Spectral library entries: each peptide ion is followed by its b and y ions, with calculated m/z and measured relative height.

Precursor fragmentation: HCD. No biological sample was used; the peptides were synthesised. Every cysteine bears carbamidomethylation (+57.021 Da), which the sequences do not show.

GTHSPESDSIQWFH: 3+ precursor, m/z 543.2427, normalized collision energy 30
[156.0768, 999] [y1]  [296.1353, 160] [b3]  [303.1452, 739] [y2]  [309.1452, 150] [y4 2+]
[383.1674, 569] [b4]  [406.1645, 250] [b8 2+]  [449.6805, 280] [b9 2+]  [489.2245, 689] [y3]
[609.2627, 300] [b6]  [617.2831, 849] [y4]  [696.2947, 140] [b7]  [730.3671, 300] [y5]
[811.3217, 250] [b8]  [817.3992, 230] [y6]  [898.3537, 799] [b9]

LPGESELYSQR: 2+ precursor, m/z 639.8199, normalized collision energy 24
[175.1190, 10] [y1]  [211.1441, 40] [b2]  [390.2096, 40] [y3]  [397.2082, 50] [b4]
[484.2402, 10] [b5]  [553.2729, 60] [y4]  [583.2778, 999] [y10 2+]  [613.2828, 20] [b6]
[666.3569, 40] [y5]  [726.3668, 20] [b7]  [795.3995, 30] [y6]  [882.4316, 80] [y7]
[1011.4742, 20] [y8]  [1068.4956, 110] [y9]  [1165.5483, 30] [y10]

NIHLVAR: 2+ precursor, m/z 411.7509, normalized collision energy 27
[175.1190, 60] [y1]  [228.1343, 50] [b2]  [246.1561, 40] [y2]  [298.1874, 999] [y5 2+]
[345.2245, 190] [y3]  [354.7294, 110] [y6 2+]  [365.1932, 120] [b3]  [458.3085, 470] [y4]
[478.2773, 30] [b4]  [577.3456, 20] [b5]  [595.3674, 769] [y5]  [708.4515, 10] [y6]

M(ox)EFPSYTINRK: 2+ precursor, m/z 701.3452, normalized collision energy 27
[147.1128, 10] [y1]  [277.0853, 380] [b2]  [303.2139, 10] [y2]  [417.2568, 30] [y3]
[424.1537, 569] [b3]  [441.2456, 10] [y7 2+]  [489.7720, 180] [y8 2+]  [530.3409, 30] [y4]
[563.3062, 310] [y9 2+]  [627.8275, 10] [y10 2+]  [631.3886, 90] [y5]  [794.4519, 40] [y6]
[881.4839, 70] [y7]  [978.5367, 999] [y8]  [1125.6051, 150] [y9]  [1254.6477, 20] [y10]

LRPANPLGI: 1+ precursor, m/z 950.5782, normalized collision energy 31
[270.1924, 100] [b2]  [399.2602, 210] [y4]  [513.3031, 60] [y5]  [552.3253, 220] [b5]
[681.3930, 290] [y7]  [819.4835, 100] [b8]  [837.4941, 999] [y8]

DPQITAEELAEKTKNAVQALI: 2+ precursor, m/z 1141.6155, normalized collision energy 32
[132.1019, 20] [y1]  [213.0870, 80] [b2]  [245.1860, 70] [y2]  [316.2231, 20] [y3]
[341.1456, 999] [b3]  [444.2816, 140] [y4]  [454.2296, 729] [b4]  [543.3501, 20] [y5]
[555.2773, 400] [b5]  [626.3144, 160] [b6]  [755.3570, 250] [b7]  [884.3996, 260] [b8]
[915.0044, 20] [y17 2+]  [919.9783, 40] [b17 2+]  [957.5728, 70] [y9]  [971.5464, 70] [y18 2+]
[984.0076, 60] [b18 2+]  [997.4836, 170] [b9]  [1019.5262, 110] [b19 2+]  [1068.5208, 90] [b10]
[1076.0682, 90] [b20 2+]  [1084.1021, 80] [y20 2+]  [1085.6677, 80] [y10]  [1197.5634, 40] [b11]
[1214.7103, 80] [y11]  [1285.7474, 90] [y12]  [1398.8315, 40] [y13]  [1426.7061, 20] [b13]

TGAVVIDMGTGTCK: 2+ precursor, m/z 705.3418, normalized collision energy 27
[147.1128, 10] [y1]  [159.0764, 150] [b2]  [230.1135, 639] [b3]  [307.1435, 60] [y2]
[329.1819, 579] [b4]  [408.1911, 30] [y3]  [428.2504, 320] [b5]  [465.2126, 70] [y4]
[541.2545, 20] [y10 2+]  [541.3344, 80] [b6]  [566.2603, 50] [y5]  [623.2817, 200] [y6]
[656.3614, 20] [b7]  [754.3222, 210] [y7]  [787.4019, 20] [b8]  [869.3492, 609] [y8]
[982.4332, 999] [y9]  [1081.5016, 919] [y10]  [1180.5701, 160] [y11]  [1251.6072, 30] [y12]

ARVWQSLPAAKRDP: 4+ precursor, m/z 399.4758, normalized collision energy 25
[228.1455, 130] [b2]  [252.1451, 20] [y7 3+]  [257.1502, 120] [b4 2+]  [321.1795, 40] [b5 2+]
[327.2139, 130] [b3]  [329.1876, 20] [y6 2+]  [364.6956, 20] [b6 2+]  [377.7140, 999] [y7 2+]
[434.2560, 80] [y8 2+]  [477.7720, 260] [y9 2+]  [513.2932, 100] [b4]  [541.8013, 50] [y10 2+]
[586.3307, 30] [y5]  [641.3518, 20] [b5]  [657.3679, 40] [y6]  [728.3839, 30] [b6]
[754.4206, 100] [y7]

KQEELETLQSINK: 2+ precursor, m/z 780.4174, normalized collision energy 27
[147.1128, 170] [y1]  [257.1608, 230] [b2]  [261.1557, 999] [y2]  [374.2398, 170] [y3]
[386.2034, 180] [b3]  [461.2718, 509] [y4]  [486.2558, 30] [b8 2+]  [515.2460, 170] [b4]
[550.2852, 50] [b9 2+]  [589.3304, 290] [y5]  [593.8011, 150] [b10 2+]  [628.3301, 270] [b5]
[702.4145, 230] [y6]  [707.3646, 400] [b12 2+]  [716.3699, 340] [y12 2+]  [757.3727, 310] [b6]
[803.4622, 589] [y7]  [858.4203, 210] [b7]  [932.5048, 589] [y8]  [971.5044, 360] [b8]
[1045.5887, 450] [y9]  [1099.5630, 340] [b9]  [1174.6313, 400] [y10]  [1186.5950, 240] [b10]
[1299.6791, 360] [b11]  [1303.6740, 899] [y11]  [1413.7220, 190] [b12]  [1431.7325, 490] [y12]

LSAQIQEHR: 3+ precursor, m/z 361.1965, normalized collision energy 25
[156.5926, 10] [y2 2+]  [175.1190, 220] [y1]  [201.1234, 190] [b2]  [285.1432, 30] [y4 2+]
[312.1779, 380] [y2]  [341.6852, 140] [y5 2+]  [400.2191, 120] [b4]  [405.7145, 250] [y6 2+]
[441.2205, 609] [y3]  [484.7491, 999] [y8 2+]  [513.3031, 10] [b5]  [569.2791, 809] [y4]
[682.3631, 739] [y5]  [810.4217, 170] [y6]